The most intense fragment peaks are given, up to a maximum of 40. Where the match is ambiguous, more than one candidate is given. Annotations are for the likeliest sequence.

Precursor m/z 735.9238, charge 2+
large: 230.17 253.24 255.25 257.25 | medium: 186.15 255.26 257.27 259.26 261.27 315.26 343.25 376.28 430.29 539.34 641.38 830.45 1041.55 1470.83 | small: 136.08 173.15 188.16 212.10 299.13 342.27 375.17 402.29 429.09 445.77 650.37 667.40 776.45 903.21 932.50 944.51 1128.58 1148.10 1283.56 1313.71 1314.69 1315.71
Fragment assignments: imm Y 136.08; intact tag 230.17; internal SPN 299.13; a1 315.26; b1 343.25; internal PNY 375.17; y1 376.28; a2 402.29; b2 430.29; y2 539.34; b4 641.38; y3-NH3 650.37; y3 667.40; y4 830.45; b6 932.50; y5 944.51; y6 1041.55; y7 1128.58; prec 1470.83
Possible peptides:
1. [TMT6plex]-LSPNYQYK[TMT6plex] [0.99]
Modified residues: a TMT 6/10/11-plex tag on the N-terminus and a TMT 6/10/11-plex tag on K8
Elemental formula: C63[13C]8H109N13[15N]2O18
Theoretical neutral mass: 1469.8284 Da
Precursor mass error: +3.2 ppm
Intensity explained: 44%
Bond coverage: 7 of 7
From protein: Cytochrome c oxidase subunit NDUFA4 (A0A3Q2DK13)
Residues: 71-78
Protein's organism: Cyprinodon variegatus
Order not fixed by the main ion series: none

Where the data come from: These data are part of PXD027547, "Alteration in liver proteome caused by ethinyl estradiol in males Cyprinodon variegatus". Sample from Cyprinodon variegatus. Sample details: run type: fraction series; material: liver; sex: male; TMT mix: 5 ethinyl estradiol 100 ng/L pools and 5 solvent control (DMSO) pools; time: 7 days exposure. enzyme=trypsin. Note that the instrument was LTQ Orbitrap Elite.